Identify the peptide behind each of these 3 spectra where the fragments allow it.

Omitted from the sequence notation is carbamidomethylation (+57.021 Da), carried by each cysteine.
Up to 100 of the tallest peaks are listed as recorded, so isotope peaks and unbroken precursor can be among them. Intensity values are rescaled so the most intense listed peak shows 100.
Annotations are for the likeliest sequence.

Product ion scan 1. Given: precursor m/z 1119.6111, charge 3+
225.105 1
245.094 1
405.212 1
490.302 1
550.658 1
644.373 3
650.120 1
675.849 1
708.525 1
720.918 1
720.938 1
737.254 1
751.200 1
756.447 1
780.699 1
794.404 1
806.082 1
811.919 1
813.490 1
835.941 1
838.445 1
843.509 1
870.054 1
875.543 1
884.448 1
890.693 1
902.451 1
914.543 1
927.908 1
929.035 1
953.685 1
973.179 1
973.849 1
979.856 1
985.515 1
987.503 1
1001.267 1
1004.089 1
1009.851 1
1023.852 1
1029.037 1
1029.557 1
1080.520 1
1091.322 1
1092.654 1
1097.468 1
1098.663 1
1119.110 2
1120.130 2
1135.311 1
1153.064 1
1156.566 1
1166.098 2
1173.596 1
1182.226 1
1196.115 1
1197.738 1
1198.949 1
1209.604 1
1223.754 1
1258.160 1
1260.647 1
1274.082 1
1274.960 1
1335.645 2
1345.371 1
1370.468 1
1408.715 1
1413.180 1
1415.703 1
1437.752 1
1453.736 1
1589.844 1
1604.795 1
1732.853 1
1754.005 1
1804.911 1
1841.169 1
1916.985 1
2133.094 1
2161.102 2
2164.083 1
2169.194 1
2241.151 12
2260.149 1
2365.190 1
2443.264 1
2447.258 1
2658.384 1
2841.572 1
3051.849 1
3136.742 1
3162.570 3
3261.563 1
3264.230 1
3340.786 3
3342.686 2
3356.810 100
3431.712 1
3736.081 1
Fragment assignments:
m/z 490.30: y_4
m/z 644.37: y_6 +PG
m/z 843.51: y_8 +AK
m/z 914.54: y_9 +A
m/z 1098.66: y_11 +AL
m/z 1197.74: y_12 +V
m/z 720.92: y_14^2 +GW
m/z 2169.19: y_21
m/z 1604.80: b_15
m/z 1732.85: b_16 +Q
m/z 902.45: b_17^2 +A
m/z 1916.99: b_18 +L
m/z 987.50: b_19^2 +G
m/z 2443.26: b_23
m/z 2241.15: b_21-H2O
m/z 3356.81: prec
Shortlist:
- GSKFFNHLSAVSESIQALGWVALAAKPGPFVK (confidence 0.60)
- none of these (confidence 0.40)

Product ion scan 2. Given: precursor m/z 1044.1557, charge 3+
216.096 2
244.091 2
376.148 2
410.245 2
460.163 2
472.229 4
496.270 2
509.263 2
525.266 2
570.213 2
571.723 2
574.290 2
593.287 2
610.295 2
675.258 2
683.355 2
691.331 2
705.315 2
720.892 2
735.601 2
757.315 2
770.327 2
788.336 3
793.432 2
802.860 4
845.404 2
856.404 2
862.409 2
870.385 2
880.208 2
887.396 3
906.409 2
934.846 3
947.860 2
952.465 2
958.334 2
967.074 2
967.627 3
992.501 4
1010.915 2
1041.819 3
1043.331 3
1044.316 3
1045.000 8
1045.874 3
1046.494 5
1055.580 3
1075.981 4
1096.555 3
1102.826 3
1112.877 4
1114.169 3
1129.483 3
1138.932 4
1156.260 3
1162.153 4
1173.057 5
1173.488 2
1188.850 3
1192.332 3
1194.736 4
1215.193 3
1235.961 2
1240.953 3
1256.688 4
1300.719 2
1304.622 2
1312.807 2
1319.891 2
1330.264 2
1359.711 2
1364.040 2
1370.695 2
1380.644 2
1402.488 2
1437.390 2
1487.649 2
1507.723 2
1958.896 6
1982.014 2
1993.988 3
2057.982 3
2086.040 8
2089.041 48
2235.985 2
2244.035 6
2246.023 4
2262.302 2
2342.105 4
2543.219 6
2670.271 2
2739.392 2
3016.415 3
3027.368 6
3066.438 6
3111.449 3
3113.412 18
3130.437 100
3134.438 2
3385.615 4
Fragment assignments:
m/z 610.30: y_5
m/z 1958.90: y_16
m/z 2057.98: y_17 +V
m/z 2244.04: y_18 +W
m/z 2543.22: y_21 +SIV
m/z 3016.42: y_25
m/z 244.09: b_2 +NE
m/z 460.16: b_4 +ES
m/z 675.26: b_6 +QS
m/z 788.34: b_7 +I
m/z 887.40: b_8 +V
m/z 1380.64: b_12
m/z 570.21: b_5-H2O
m/z 770.33: b_7-H2O
m/z 870.39: b_8-NH3
m/z 216.10: a_2
m/z 3130.44: prec
Shortlist:
- NEESQSIVWVHAFPELFM[Oxidation]SCLNHPDK (confidence 0.90)
PTMs: oxidation on M18 | Chemical formula: C139H204N36O43S2 | Cleavages seen: 11 of 25 | From protein: Ataxin-10 (Atxn10, P28658) | Protein positions: 146-171

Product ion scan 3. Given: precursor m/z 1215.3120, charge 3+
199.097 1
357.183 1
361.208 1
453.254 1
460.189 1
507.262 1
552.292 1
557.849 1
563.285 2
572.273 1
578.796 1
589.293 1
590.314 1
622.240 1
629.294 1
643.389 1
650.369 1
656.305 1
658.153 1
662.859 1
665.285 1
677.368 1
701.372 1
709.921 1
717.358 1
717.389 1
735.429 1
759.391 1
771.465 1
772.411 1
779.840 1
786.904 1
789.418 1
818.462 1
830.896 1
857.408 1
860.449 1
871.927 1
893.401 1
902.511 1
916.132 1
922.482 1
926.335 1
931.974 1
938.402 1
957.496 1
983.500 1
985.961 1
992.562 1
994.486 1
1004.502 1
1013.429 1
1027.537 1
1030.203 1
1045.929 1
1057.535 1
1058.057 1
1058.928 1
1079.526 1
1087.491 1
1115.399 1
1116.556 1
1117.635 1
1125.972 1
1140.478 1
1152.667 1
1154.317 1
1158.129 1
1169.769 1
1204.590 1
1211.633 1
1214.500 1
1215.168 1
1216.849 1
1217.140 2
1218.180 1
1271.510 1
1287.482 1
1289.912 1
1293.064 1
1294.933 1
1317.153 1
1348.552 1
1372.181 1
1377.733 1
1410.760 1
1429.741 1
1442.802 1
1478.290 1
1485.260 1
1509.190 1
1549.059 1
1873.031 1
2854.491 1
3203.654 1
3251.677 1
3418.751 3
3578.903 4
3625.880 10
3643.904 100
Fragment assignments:
m/z 563.29: y_6
m/z 1152.67: y_11
m/z 650.37: y_12^2 +F
m/z 735.43: y_14^2 +GL
m/z 992.56: y_20^2
m/z 1117.64: y_22^2 +HL
m/z 1377.73: y_26^2
m/z 589.29: b_5
m/z 789.42: b_7 +TV
m/z 1004.50: b_9 +TN
m/z 830.90: b_14^2
m/z 1116.56: b_21^2
m/z 772.41: y_8-NH3
m/z 572.27: b_5-NH3
m/z 994.49: b_18-NH3^2
m/z 1079.53: b_20-NH3^2
m/z 3643.90: prec
Shortlist:
- LLTNM[Oxidation]TVTNDYQHLLSGSVAGLFHLLLLGNGSTK (confidence 0.60)
- none of these (confidence 0.40)

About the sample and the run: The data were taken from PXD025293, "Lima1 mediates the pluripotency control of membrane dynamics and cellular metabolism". Organism(s): Mus musculus. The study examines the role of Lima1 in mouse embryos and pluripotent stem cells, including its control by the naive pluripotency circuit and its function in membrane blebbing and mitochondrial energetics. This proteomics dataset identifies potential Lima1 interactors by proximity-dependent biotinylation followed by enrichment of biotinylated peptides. Digested with trypsin. The mass spectrometer used for acquisition was timsTOF Pro. Note that fragments of known charge are reported as if singly charged.